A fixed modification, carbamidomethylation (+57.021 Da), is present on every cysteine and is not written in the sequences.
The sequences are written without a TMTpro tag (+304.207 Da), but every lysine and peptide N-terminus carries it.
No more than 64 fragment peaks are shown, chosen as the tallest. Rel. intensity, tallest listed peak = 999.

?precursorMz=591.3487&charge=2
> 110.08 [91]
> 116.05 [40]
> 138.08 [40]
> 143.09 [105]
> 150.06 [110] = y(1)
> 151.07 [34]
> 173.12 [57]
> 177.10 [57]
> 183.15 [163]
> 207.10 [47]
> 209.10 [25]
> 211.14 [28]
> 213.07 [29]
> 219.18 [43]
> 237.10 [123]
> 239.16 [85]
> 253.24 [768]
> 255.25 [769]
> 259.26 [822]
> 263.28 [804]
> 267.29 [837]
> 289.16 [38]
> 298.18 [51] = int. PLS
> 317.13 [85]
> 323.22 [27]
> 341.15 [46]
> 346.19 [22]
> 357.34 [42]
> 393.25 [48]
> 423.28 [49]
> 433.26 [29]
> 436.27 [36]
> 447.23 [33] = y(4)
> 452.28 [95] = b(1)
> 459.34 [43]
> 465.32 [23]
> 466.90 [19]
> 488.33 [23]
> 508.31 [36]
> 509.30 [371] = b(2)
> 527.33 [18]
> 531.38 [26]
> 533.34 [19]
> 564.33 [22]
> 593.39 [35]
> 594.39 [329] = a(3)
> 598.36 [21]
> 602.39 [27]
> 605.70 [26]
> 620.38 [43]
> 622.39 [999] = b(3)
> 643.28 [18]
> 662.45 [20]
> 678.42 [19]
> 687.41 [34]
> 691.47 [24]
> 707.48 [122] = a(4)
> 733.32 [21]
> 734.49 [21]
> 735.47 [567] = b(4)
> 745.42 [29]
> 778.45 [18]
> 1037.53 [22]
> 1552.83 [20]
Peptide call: FGLLPLSM
Confidence: 0.90
Formula: C50[13C]7H93N9[15N]2O13S | Error: -1.9 ppm | Bonds covered: 5 of 7 | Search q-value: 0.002 | Cleavage: one end was not made by the enzyme

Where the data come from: The sample was obtained from Cricetulus griseus. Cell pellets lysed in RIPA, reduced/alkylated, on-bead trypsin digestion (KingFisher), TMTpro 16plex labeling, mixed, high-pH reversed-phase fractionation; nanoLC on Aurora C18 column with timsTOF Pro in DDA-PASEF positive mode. Recorded for this sample: run type: fraction series; strain: CHO-K1 GS; material: cells; extract: tryptic peptides, high pH reversed-phase fraction; fraction: fraction 4. Digestion protease: trypsin. Run on timsTOF Pro.